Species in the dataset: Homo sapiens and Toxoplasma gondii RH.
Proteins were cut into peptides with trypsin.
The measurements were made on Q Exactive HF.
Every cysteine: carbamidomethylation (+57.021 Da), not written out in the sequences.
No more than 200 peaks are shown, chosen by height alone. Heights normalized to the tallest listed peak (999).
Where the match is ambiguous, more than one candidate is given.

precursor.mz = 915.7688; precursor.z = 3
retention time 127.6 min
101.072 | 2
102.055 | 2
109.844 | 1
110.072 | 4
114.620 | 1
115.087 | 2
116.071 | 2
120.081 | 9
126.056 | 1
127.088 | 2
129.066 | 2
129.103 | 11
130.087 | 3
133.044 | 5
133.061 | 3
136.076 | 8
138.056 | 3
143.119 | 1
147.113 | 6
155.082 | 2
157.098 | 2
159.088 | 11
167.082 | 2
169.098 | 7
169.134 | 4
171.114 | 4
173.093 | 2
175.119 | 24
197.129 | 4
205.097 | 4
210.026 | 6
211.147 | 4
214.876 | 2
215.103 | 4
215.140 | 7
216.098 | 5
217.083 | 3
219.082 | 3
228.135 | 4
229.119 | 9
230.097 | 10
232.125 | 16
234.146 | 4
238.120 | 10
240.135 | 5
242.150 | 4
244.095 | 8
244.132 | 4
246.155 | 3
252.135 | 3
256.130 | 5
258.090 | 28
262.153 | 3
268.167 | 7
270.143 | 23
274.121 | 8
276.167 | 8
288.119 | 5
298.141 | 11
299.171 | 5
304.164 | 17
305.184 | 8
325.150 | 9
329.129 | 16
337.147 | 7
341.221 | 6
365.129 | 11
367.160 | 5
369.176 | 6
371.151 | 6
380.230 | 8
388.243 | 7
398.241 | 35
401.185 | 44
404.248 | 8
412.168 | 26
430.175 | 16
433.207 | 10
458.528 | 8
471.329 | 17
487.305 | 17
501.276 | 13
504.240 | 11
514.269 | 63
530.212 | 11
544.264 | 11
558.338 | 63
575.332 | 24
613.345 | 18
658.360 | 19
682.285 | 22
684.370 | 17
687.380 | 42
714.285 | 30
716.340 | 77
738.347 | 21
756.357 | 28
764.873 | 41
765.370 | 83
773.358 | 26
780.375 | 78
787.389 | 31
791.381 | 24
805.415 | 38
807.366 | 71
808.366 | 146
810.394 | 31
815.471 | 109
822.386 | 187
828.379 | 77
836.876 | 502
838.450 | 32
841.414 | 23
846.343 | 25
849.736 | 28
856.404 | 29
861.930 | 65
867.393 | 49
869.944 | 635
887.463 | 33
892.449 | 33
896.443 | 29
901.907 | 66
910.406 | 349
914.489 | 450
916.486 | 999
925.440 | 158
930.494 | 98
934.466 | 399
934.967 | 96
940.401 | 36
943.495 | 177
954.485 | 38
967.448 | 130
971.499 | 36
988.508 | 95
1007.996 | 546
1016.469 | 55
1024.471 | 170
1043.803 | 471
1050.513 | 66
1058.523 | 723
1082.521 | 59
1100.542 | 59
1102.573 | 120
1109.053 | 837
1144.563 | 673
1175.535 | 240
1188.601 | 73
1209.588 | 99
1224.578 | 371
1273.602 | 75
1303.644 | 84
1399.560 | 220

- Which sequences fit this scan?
  [Acetyl]-ASPCATTFEPLPERPDFPKEEER
Assignment confidence: very high, 99%

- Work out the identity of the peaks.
  imm. E 102.055, imm. F 120.081, imm. C(cam) 133.044, a2 173.093, y1 175.119, internal PC-CO 230.097, internal PC 258.090, a3 270.143, b3 298.141, y2 304.164, internal PCA 329.129, internal PCAT 430.175, y3 433.207, y11^2 716.340, y12-NH3^2 756.357, y12^2 764.873, y6 787.389, b14-H2O^2 791.381, y14^2 869.944, y7 934.466, y16^2 1007.996, y17^2 1058.523, y18-NH3^2 1100.542, y18^2 1109.053, y19^2 1144.563, y20^2 1224.578

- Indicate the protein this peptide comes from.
  isoleucine--tRNA ligase (TGVEG_207640, A0A125YIP4, Toxoplasma gondii), residues 141 to 163; the same sequence is also encoded elsewhere (other genes: 1).